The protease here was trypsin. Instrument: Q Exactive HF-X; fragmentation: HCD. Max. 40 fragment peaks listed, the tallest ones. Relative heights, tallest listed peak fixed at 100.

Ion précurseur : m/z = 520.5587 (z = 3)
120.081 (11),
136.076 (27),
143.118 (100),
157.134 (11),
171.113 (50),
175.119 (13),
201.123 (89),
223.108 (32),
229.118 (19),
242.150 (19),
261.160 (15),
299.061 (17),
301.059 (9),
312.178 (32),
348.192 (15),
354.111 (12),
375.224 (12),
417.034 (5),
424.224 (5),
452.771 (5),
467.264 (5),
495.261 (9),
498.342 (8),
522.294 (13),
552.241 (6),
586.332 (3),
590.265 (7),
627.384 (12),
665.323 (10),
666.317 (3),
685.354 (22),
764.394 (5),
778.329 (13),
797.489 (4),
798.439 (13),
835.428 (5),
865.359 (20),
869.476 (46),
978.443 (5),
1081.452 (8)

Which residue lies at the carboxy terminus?
R, arginine.

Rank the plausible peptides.
DLSYCLSGMYDHR [99%]

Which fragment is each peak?
175.119 = y1; 312.178 = y2; 590.265 = y4; 778.329 = y6; 865.359 = y7; 978.443 = y8; 1081.452 = y9; 229.118 = b2; 201.123 = a2; 354.111 = int. SYC; 136.076 = imm Y
Further peaks fit a co-eluting peptide: AVALYFIDK (2+, m/z 520.29): 171.113 = b2; 242.150 = b3; 375.224 = y3; 522.294 = y4; 685.354 = y5; 798.439 = y6; 869.476 = y7